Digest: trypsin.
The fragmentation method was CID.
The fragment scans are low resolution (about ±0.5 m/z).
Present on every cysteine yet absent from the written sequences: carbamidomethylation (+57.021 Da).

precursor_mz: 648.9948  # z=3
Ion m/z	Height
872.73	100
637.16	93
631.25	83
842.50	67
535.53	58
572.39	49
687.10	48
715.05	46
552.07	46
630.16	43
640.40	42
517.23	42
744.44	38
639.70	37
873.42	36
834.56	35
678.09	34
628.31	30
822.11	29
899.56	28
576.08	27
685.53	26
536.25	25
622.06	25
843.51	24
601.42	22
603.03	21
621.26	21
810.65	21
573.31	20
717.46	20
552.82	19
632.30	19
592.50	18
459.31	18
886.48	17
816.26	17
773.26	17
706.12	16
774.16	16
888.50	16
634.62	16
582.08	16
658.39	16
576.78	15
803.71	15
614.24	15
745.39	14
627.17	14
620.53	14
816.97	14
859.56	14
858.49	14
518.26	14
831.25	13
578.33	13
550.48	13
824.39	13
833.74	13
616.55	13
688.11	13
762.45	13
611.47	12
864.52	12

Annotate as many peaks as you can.
  517.23 y5
  518.26 y5 isotope
  552.07 b10²⁺ or y11²⁺
  601.42 b11²⁺
  630.16 y6 or b12²⁺
  637.16 y13²⁺
  658.39 b13²⁺
  715.05 b14²⁺
  744.44 y8
  745.39 y8 isotope
  842.50 b8

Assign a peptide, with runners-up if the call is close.
(ac)-ATVM(ox)NPGIPYVGGIPGGMR
ID confidence: 99%
Other candidates: none

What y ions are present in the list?
y5, y8 and y13.